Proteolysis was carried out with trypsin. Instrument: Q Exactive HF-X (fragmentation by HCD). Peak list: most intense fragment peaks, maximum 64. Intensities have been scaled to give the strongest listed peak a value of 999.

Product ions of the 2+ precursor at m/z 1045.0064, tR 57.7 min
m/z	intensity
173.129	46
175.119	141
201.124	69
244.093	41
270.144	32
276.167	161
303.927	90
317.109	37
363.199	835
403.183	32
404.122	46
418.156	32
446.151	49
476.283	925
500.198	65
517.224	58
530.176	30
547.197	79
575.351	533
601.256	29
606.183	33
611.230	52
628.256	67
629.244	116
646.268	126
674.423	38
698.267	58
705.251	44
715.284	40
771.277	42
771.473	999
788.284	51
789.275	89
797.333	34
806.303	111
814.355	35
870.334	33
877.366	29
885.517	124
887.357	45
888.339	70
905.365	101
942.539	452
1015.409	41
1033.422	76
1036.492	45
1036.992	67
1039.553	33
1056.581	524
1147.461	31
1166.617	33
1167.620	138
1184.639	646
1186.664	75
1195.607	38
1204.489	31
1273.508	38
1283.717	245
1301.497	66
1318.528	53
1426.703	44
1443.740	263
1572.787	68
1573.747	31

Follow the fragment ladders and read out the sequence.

Neutral mass 2087.998 Da (precursor m/z 1045.0064, 2+).

y series, read from the C-terminus, starting from water plus a proton (19.018):
y1 175.119: +156.101 = R
y2 276.167: +101.048 = T
y3 363.199: +87.032 = S
y4 476.283: +113.084 = L/I
y5 575.351: +99.068 = V
y6 674.423: +99.072 = V
y7 771.473: +97.050 = P
y8 885.517: +114.044 = N
y9 942.539: +57.022 = G
y10 1056.581: +114.042 = N
y11 1184.639: +128.058 = Q
y12 1283.717: +99.078 = V
y13 1443.740: +160.023 = C(+57.02)
y14 1572.787: +129.047 = E
Last y -> MH+ (whole peptide): 516.22 = a gap (residues unknown)

We read the b series from the N-terminus, starting from a proton (1.007):
b2 201.124: +200.117 = a gap that may be L/I + S, or T + V (this step gives no order)
b4 403.183: +202.059 = a gap that may be A + M, or D + S (this step gives no order)
b5 517.224: +114.041 = N
b6 646.268: +129.044 = E
b7 806.303: +160.035 = C(+57.02)
b8 905.365: +99.062 = V
b9 1033.422: +128.057 = Q
b10 1147.461: +114.039 = N
b11 1204.489: +57.028 = G
b12 1318.528: +114.039 = N

Putting the steps together: <200.117><202.059>NEC(cam)VQNGNPVVLSTR. This is not a full sequence. L is written for L/I.

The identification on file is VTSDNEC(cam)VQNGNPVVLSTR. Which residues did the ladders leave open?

Gap 200.117 -> VT (200.116)
Gap 202.059 -> SD (202.059)
Total: 2087.991 Da calculated, 2087.998 Da from the precursor.

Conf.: 99%
Fragment assignments:
771.473: y7
476.283: y4
363.199: y3
1184.639: y11
575.351: y5
1056.581: y10
942.539: y9
1443.740: y13
1283.717: y12
276.167: y2
175.119: y1
1167.620: y11-NH3
646.268: b6
885.517: y8
629.244: b6-NH3
806.303: b7
905.365: b8
789.275: b7-NH3
1033.422: b9
888.339: b8-NH3
201.124: b2
1572.787: y14
1036.992: prec-NH3++ 13C
628.256: b6-H2O
1301.497: b12-NH3
500.198: b5-NH3
517.224: b5
1318.528: b12
788.284: b7-H2O
446.151: int. SDNE
173.129: a2
404.122: int. NEC(cam)
1036.492: prec-NH3++
887.357: b8-H2O
1426.703: y13-NH3
244.093: int. NE
1015.409: b9-H2O
674.423: y6
317.109: int. SDN
1039.553: y10-NH3
418.156: int. TSDN
403.183: b4
270.144: b3-H2O
1204.489: b11
1147.461: b10